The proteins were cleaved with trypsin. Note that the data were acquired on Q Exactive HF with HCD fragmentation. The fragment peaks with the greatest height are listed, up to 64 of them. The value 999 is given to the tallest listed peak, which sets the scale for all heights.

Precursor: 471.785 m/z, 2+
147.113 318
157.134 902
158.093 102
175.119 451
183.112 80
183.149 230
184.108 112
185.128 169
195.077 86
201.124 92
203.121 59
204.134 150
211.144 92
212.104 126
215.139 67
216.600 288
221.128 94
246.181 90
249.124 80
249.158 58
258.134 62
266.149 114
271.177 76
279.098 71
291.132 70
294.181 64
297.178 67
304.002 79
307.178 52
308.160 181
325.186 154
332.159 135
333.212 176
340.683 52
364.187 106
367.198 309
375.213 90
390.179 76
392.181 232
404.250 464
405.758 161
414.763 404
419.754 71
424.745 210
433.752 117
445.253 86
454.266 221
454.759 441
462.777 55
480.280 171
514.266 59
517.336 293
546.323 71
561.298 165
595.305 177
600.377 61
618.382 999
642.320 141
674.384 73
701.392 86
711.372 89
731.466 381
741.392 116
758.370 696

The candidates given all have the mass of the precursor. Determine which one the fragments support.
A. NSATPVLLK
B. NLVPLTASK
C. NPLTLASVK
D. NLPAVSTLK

Selected: C, NPLTLASVK. b and y ions matched to peaks: 2 for A, 2 for B, 10 for C and 4 for D.

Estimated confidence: almost certain
Assignments:
- 147.113: y1
- 246.181: y2
- 333.212: y3
- 404.250: y4
- 517.336: y5
- 618.382: y6
- 731.466: y7
- 414.763: y8++
- 212.104: b2
- 325.186: b3
- 600.377: y6-H2O
- 405.758: y8-H2O++
- 195.077: b2-NH3
- 307.178: b3-H2O
- 308.160: b3-NH3
- 184.108: a2
- 462.777: parent-H2O++
Probable co-eluting peptide: AIYDIYGK (2+), giving b2 185.128, y2 204.134, y3 367.198, y4 480.280, y5 595.305, y6 758.370